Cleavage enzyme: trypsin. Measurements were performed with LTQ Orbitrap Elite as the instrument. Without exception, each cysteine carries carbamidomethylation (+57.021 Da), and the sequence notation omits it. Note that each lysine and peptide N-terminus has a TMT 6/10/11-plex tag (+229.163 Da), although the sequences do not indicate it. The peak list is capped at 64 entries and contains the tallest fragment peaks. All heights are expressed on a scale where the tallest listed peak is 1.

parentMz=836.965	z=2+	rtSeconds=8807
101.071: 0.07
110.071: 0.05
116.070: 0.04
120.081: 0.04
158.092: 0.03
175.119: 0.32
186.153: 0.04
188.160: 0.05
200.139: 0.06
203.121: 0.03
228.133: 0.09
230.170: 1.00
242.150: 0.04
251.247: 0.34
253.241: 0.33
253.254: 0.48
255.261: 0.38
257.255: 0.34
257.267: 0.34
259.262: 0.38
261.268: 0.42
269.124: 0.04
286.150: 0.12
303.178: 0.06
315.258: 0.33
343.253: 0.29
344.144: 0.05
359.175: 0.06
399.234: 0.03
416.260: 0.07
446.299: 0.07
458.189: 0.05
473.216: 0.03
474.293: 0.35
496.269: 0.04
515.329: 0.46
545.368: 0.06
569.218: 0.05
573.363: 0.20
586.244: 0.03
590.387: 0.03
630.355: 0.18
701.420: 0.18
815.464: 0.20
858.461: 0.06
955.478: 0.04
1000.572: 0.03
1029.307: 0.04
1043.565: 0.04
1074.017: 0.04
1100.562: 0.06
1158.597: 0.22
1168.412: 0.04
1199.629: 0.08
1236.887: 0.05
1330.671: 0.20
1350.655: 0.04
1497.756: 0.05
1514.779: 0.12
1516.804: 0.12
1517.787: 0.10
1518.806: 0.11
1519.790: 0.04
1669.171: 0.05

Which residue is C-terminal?
Arginine (R).

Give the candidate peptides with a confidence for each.
IMVQNIDDVLQR
Confidence in the match: 99%

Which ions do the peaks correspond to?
[(101.071, "immonium Q"), (158.092, "y1-NH3"), (175.119, "y1"), (230.170, "intact tag"), (286.150, "y2-NH3"), (303.178, "y2"), (315.258, "a1"), (343.253, "b1"), (344.144, "int(IDD)"), (359.175, "int(MVQ)"), (399.234, "y3-NH3"), (416.260, "y3"), (446.299, "a2"), (458.189, "int(NIDD)"), (473.216, "int(MVQN)"), (474.293, "b2"), (515.329, "y4"), (545.368, "a3"), (573.363, "b3"), (630.355, "y5"), (701.420, "b4"), (815.464, "b5"), (858.461, "y7"), (955.478, "y8-NH3"), (1043.565, "b7"), (1100.562, "y9"), (1158.597, "b8"), (1199.629, "y10"), (1330.671, "y11")]